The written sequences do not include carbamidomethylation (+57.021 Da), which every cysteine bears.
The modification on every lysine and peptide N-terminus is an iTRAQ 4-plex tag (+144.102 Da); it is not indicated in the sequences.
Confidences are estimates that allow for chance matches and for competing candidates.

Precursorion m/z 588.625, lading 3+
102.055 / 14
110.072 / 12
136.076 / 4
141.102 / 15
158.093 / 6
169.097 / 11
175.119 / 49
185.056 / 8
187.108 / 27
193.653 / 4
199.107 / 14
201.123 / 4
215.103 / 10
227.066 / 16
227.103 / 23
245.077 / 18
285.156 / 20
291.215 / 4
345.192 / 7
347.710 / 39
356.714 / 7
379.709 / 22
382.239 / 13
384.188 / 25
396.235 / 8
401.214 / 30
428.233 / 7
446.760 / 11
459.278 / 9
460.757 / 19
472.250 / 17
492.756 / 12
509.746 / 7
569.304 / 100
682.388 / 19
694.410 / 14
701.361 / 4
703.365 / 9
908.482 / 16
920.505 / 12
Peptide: LRM(ox)QS(ph)PELPAPER
Reliability: 99%
Modified residues: oxidation on M3 and phosphorylation on S5
Chemical formula: C69[13C]3H123N21[15N]O25PS
Theoretical neutral mass: 1762.8559 Da
Matched intensity: 60%
Backbone bonds with an ion: 6 of 12
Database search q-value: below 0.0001
Source protein: Protein scribble homolog (Scrib, Q80U72)
Position in protein: 1481-1493
Taxon: Mus musculus
Observed mass: 1762.853 Da
Stretches of unproven order: L1-S5, P6-E7, P11-E12
Identified fragments: 102.055 = Imm-E, 141.102 = PA-28 internal, 158.093 = y1-17, 169.097 = PA internal, 175.119 = y1, 199.107 = PE-28 internal, 227.103 = PE internal, 285.156 = y5(2+), 379.709 = b5-98(2+), 384.188 = y3-17, 401.214 = y3, 428.233 = b6-98(2+), 472.250 = y4, 492.756 = b7-98(2+), 569.304 = y5, 682.388 = y6, 908.482 = y8

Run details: The sample is from Mus musculus. Recorded for this sample: material: primary astrocytes; extract: singly phosphorylated peptides; fraction: 2. enzyme=trypsin. The measurements were made on Q Exactive.